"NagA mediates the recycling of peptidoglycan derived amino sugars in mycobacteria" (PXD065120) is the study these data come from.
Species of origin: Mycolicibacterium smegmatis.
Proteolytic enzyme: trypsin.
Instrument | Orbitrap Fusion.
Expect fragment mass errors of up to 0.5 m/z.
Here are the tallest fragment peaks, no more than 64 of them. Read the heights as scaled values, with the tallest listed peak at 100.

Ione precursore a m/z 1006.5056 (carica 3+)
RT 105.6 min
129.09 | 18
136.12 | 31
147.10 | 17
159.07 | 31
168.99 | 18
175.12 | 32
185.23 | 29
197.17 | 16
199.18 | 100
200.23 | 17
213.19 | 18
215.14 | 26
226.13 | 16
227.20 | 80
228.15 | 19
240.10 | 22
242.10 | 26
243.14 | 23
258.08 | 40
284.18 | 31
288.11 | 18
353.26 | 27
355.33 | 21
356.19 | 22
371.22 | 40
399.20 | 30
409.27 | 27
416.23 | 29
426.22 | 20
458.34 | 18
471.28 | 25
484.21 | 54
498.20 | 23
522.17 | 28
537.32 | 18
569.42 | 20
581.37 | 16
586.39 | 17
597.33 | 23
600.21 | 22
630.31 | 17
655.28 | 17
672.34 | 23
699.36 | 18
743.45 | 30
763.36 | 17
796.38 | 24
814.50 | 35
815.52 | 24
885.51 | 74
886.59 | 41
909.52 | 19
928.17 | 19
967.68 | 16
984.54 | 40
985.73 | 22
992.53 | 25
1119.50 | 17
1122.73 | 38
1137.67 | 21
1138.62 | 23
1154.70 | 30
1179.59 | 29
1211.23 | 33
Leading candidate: LLEQILADEETHIDYLETQLQLM(+15.99)DK
ID confidence: 99%
Modifications: oxidation on M23
Calculated mass: 3016.4951 Da
Mass error: -0.0 ppm
Cleavages seen: 10 of 24
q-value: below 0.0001
Taxon: Mycolicibacterium smegmatis
Assigned peaks:
* 147.10 = y1
* 409.27 = y3
* 522.17 = y4
* 763.36 = y6
* 992.53 = y8
* 699.36 = y11^2
* 1211.23 = y20^2
* 227.20 = b2
* 356.19 = b3
* 484.21 = b4
* 597.33 = b5
* 129.09 = y1-H2O
* 1137.67 = b10-NH3
* 199.18 = a2
* 569.42 = a5
* 1154.70 = b10 or y19^2
* 136.12 = imm Y